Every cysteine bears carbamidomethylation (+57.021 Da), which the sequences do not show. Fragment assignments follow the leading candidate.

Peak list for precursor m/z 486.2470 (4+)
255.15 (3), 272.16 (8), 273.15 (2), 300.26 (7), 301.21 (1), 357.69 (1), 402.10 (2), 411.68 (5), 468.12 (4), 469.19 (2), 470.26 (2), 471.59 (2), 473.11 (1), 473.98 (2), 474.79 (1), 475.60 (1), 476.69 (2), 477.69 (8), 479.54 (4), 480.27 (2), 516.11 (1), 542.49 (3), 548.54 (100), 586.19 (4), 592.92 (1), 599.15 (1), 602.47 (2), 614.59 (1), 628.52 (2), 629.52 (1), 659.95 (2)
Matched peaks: a2 at 272.16 | b2 at 300.26 | y15+++ or b10-H2O++ at 548.54 | y12++ at 659.95
Best hit: WLPVQDSGTEDKKPGER
Estimated confidence: 90%
Modifications: none | Chemical formula: C84H132N24O29 | Observed mass: 1940.959 Da | Stretches of unproven order: W1-L2, P3-Q5, D6-R17

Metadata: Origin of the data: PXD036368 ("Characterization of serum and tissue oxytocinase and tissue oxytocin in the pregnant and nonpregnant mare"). Sample: Equus caballus. Enzyme used for proteolysis: trypsin. Acquired on Orbitrap Fusion. Fragment tolerance: 0.5 m/z.